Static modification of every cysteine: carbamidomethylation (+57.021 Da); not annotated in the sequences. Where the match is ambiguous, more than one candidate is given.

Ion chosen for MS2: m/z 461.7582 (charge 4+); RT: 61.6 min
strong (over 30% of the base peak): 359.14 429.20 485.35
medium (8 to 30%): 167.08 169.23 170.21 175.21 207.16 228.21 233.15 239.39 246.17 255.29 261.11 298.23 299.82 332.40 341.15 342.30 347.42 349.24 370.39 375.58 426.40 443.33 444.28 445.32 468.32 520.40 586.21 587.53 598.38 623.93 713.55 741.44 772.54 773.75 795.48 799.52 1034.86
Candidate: RVNDLDPYVGKPLMVK
Reliability: confident
Mods: none
Precursor mass error: +0.6 ppm
Matched intensity: 39%
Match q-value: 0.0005
Taxon: Deinococcus radiodurans
Order taken from the database: R1-N3, Y8-V9, G10-K11, P12-M14, V15-K16
Annotated peaks: 246.17 = y2 +VK, 587.53 = y5 +PLM, 772.54 = y7 +GK, 1034.86 = y9 +YV, 623.93 = y11^2 +DP, 370.39 = b3 +RVN, 485.35 = b4 +D, 598.38 = b5 +L, 299.82 = b5^2, 713.55 = b6 +D, 468.32 = b4-NH3, 342.30 = a3, 228.21 = a2 or y2-H2O

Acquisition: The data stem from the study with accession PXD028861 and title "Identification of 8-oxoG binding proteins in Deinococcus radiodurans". The sample under study is from Deinococcus radiodurans R1 = ATCC 13939 = DSM 20539. Experimental condition: strain: R1 (ATCC 13939); material: whole-cell lysate; genotype: wild type; treatment: 8-oxoG-modified RNA bait; medium: TGY; time: harvested at OD600 0.8; extract: RNA affinity pull-down eluate. Protease for the digest: trypsin. Precursors were fragmented using HCD. The fragment scans are low resolution (about ±0.5 m/z).